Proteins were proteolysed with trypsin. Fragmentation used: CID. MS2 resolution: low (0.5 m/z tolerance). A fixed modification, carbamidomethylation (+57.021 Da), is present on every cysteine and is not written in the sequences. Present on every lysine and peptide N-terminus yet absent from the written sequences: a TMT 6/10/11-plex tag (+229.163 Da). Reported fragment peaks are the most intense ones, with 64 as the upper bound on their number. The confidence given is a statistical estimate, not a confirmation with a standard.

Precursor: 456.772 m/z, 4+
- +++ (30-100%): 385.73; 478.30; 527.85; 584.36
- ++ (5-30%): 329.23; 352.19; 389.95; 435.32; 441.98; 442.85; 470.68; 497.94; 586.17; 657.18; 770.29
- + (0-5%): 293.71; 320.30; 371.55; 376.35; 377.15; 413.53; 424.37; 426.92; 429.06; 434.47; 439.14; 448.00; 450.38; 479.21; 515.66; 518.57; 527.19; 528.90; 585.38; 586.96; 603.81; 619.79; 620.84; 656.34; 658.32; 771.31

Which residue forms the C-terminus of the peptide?
K (lysine).

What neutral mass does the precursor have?
With 1.00728 as the proton mass, (m/z − 1.00728) × 4 = 1823.059 Da.

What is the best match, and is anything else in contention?
LDQALVAEHIEK
Estimated probability: 99%

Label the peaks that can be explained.
329.23,b4++
352.19,y7+++
385.73,b5++
389.95,y8+++
435.32,b6++
442.85,y5++
470.68,b7++
478.30,y6++
527.85,y7++
584.36,y8++
586.17,b3+
619.79,y9++
657.18,b4+
658.32,b4+ M+1
770.29,b5+
771.31,b5+ M+1

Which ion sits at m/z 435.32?
The signal at m/z 435.32 corresponds to b6++, namely the first 6 residues (LDQALV), charge 2+.

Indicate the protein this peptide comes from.
RAS guanyl-releasing protein 2 (Rasgrp2, Q9QUG9), residues 418 to 429.

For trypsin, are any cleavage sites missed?
No missed cleavages.